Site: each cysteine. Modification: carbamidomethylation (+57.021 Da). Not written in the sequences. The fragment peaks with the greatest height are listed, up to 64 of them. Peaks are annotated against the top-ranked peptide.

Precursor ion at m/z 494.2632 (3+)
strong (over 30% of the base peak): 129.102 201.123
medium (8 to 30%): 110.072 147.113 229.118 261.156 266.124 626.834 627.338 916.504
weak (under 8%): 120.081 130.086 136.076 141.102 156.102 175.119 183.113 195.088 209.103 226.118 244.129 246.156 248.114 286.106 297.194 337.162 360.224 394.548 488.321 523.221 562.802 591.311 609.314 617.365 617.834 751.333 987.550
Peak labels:
* 147.11 = y1 +K
* 261.16 = y2 +N
* 360.22 = y3 +V
* 488.32 = y4 +K
* 617.37 = y5 +E
* 916.50 = y8 +GEI
* 987.55 = y9 +A
* 562.80 = y10^2 +H
* 591.31 = y11^2 +G
* 394.55 = y11^3
* 626.83 = y12^2 +A
* 229.12 = b2 +DI
* 751.33 = b8
* 129.10 = y1-H2O
* 130.09 = y1-NH3
* 244.13 = y2-NH3
* 617.83 = y12-H2O^2
* 201.12 = a2
* 195.09 = internal GH
* 209.10 = internal HA
* 266.12 = internal AGH
* 337.16 = internal AGHA
* 110.07 = immonium H
* 627.34 = y12^2 13C
Proposed peptide: DIAGHAGEIEKVNK, probability 99%
Mods: none
Monoisotopic mass: 1479.7682 Da
Precursor mass error: -0.3 ppm
Bond coverage: 11 of 13
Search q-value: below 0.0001
Protein match: Valine--tRNA ligase (valS, Q9A8N3)
Position in protein: 849-862
Organism: Caulobacter vibrioides
Precursor neutral mass: 1479.768 Da

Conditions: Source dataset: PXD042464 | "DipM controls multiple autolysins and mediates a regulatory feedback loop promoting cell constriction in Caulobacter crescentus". The sample was sourced from Caulobacter vibrioides. Recorded for this sample: strain: NA1000 derivative; material: cells; extract: anti-FLAG co-immunoprecipitation after formaldehyde crosslinking. Protein digestion was performed with trypsin. Spectra were recorded on Q Exactive Plus using HCD fragmentation.